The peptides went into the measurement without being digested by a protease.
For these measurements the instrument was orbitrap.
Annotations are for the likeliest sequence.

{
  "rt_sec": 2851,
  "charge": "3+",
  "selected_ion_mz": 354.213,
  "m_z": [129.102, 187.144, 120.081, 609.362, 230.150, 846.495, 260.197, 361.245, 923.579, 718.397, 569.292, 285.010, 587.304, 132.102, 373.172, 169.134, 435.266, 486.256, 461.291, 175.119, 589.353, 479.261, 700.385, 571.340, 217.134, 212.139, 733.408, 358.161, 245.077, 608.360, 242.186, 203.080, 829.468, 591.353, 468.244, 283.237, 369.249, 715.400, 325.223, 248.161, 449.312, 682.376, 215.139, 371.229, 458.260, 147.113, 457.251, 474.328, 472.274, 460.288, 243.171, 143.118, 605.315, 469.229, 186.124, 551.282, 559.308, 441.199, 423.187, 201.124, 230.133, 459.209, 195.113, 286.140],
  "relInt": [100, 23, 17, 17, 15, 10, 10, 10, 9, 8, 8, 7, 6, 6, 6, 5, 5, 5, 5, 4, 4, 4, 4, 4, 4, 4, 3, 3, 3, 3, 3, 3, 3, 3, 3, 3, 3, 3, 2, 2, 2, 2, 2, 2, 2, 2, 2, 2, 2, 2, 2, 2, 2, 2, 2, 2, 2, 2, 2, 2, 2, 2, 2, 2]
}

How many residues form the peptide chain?
9 residues.

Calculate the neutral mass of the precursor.
The calculation (m/z − 1.00728) × 3 returns 1059.617 Da.

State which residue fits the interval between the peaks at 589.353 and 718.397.
That is a gap of 129.044, so it matches glutamate (E) (residue mass 129.043).

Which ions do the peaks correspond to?
y1	132.10
y2	260.20
y3	361.25
y4	474.33
y5	589.35
y6	718.40
y7	846.50
b2	215.14
b4	472.27
b5	587.30
b6	700.39
y2-H2O	242.19
y2-NH3	243.17
y5-H2O	571.34
y7-NH3	829.47
b3-H2O	325.22
b5-H2O	569.29
b6-H2O	682.38
a2	187.14
a5	559.31
int(EDL)	358.16
int(LKE)	371.23
int(KED)	373.17
int(DLTK)	458.26
int(EDLT)	459.21
int(LKED)	486.26

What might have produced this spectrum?
TLKEDLTKL
Confidence: high